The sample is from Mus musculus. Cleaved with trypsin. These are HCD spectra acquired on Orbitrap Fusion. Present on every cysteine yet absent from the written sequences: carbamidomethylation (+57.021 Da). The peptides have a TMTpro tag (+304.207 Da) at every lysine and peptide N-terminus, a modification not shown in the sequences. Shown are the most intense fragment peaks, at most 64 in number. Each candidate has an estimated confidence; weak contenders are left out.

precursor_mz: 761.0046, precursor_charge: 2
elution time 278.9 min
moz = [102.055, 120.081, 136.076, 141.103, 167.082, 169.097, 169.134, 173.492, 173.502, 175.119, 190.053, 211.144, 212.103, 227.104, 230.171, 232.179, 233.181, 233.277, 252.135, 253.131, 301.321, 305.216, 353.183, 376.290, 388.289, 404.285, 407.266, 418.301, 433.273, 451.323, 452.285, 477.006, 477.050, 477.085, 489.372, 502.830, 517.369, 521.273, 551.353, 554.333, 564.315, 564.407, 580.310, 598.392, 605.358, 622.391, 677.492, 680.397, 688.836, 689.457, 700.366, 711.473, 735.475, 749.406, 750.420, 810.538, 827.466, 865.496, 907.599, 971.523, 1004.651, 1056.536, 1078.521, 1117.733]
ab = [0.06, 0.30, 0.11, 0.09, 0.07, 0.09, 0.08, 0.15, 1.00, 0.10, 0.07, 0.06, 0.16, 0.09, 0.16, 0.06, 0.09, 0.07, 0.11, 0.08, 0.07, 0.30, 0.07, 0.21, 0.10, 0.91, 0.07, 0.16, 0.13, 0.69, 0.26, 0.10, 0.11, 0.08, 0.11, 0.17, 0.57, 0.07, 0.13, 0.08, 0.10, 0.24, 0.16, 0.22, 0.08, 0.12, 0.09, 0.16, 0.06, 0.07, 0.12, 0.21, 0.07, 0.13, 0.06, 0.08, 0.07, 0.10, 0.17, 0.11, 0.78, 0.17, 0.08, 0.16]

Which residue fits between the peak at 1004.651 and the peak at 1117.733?
Gap of 113.082 observed, consistent with residue mass 113.084 for leucine or isoleucine (L/I).

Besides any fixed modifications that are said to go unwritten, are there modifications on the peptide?
Negative.

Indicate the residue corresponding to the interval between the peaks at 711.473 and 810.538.
With a residue mass of 99.068, valine (V) matches the gap of 99.065.

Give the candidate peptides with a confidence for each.
#1 VLPPVIFK (99%)

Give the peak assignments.
y1 +K = 451.323 | y2 +F = 598.392 | y5 +PVI = 907.599 | y6 +P = 1004.651 | y6 2+ = 502.830 | y7 +L = 1117.733 | b1 +V = 404.285 | b2 +L = 517.369 | b4 +PP = 711.473 | b5 +V = 810.538 | a1 = 376.290 | a2 = 489.372 | int(LP) = 211.144 | int(LPPV) = 407.266 | int(PPVIF) = 554.333 | imm(F) = 120.081 | intact tag = 305.216

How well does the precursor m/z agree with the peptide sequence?
Error in ppm: -2.7 (calculated m/z 761.0066).

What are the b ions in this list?
b1, b2, b4 and b5.